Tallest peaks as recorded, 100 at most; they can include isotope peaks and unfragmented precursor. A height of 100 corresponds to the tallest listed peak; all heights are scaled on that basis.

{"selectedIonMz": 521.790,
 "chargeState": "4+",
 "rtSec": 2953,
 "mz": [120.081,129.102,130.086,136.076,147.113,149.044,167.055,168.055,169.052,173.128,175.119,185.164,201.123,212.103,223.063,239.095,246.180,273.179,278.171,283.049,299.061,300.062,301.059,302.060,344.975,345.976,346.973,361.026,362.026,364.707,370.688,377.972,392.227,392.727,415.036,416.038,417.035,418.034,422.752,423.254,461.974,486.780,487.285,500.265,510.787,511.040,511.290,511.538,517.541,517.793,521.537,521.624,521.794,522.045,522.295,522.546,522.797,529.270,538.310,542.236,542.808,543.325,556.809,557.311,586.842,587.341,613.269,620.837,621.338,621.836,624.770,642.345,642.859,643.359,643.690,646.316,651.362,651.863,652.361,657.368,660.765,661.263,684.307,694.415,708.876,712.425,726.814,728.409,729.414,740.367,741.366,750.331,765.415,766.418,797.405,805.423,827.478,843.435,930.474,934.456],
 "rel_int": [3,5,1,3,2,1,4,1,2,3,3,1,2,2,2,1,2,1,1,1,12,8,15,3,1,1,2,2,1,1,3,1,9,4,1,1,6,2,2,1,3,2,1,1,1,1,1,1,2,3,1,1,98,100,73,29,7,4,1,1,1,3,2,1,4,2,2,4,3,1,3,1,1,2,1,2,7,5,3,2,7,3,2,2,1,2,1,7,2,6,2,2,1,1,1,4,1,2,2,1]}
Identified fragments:
* 522.05 = prec++++ isotope
* 521.79 = prec++++
* 522.30 = prec++++ 2nd isotope
* 522.55 = prec++++ 3rd isotope
* 392.23 = b(6)++
* 651.36 = y(11)++
* 728.41 = y(6)-NH3
* 651.86 = y(11)++ isotope
* 392.73 = b(6)++ isotope
* 586.84 = y(10)++
* 620.84 = b(10)++
* 621.34 = b(10)++ isotope
* 175.12 = y(1)
* 652.36 = y(11)++ 2nd isotope
* 543.33 = y(9)++
* 517.79 = prec-NH3++++ isotope
* 486.78 = y(8)++
* 556.81 = b(9)++
* 587.34 = y(10)++ isotope
* 729.41 = y(6)-NH3 isotope
* 517.54 = prec-NH3++++
* 657.37 = y(5)-NH3
* 422.75 = y(7)++
* 708.88 = y(12)++
* 273.18 = y(4)++
* 766.42 = b(6)-NH3
* 827.48 = y(7)-NH3
* 500.27 = b(8)++
* 278.17 = b(4)++
* 364.71 = y(6)-NH3++
* 557.31 = b(9)++ isotope
* 487.29 = y(8)++ isotope
* 621.84 = b(10)++ 2nd isotope
* 765.42 = y(13)++
* 423.25 = y(7)++ isotope
* 642.86 = y(11)-NH3++
* 538.31 = b(4)-NH3
Proposed peptide: LRRELDESLQVAERLTR - 0.90
PTMs: none; Molecular formula: C87H154N30O29; Intensity explained: 70%; Bonds covered: 9 of 16; From protein: Clusterin (CLU, P10909); Species: Homo sapiens; Neutral mass: 2083.131 Da

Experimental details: Sample organism: Homo sapiens. Protease used: trypsin. Acquired with HCD fragmentation.